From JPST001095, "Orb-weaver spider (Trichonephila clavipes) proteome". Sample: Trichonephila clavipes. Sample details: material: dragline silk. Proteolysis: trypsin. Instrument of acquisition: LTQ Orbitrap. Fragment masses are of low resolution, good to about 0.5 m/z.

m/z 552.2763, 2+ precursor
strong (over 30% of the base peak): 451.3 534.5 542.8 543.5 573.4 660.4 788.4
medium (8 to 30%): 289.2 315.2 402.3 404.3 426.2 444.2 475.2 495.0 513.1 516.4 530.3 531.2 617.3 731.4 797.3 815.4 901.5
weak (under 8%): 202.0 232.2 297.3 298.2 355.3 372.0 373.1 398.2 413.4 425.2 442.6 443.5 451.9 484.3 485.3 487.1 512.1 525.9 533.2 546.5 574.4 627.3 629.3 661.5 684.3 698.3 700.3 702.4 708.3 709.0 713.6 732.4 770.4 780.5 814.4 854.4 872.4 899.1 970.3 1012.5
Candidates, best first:
1) N(+0.98)SLGASGNIGGR [0.98]
Elemental formula: C43H74N16O18 | Calculated monoisotopic mass: 1102.5367 Da | Precursor error: +1.2 ppm | Bonds covered: 10 of 11 | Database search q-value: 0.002 | Protein: Major ampullate spidroin 3B variant 3 (MaSp3B3, A0A8X6WIM3) | Observed mass: 1102.538 Da
Labelled peaks: 788.4: y9 | 660.4: y7 | 573.4: y6 | 543.5: precursor-18^2 | 451.3: y10^2 | 289.2: y3 | 731.4: y8 | 426.2: b5-18 | 444.2: b5 | 531.2: b6 | 797.3: b9-18 | 516.4: y5 | 901.5: y10 | 815.4: b9 | 495.0: y11^2 | 402.3: y4 | 770.4: y9-18 | 298.2: b3-18 | 872.4: b10 | 661.5: y7 iso1 | 232.2: y2 | 684.3: b8-18 | 854.4: b10-18 | 373.1: b4 | 702.4: b8 | 574.4: y6 iso1 | 355.3: b4-18 | 732.4: y8 iso1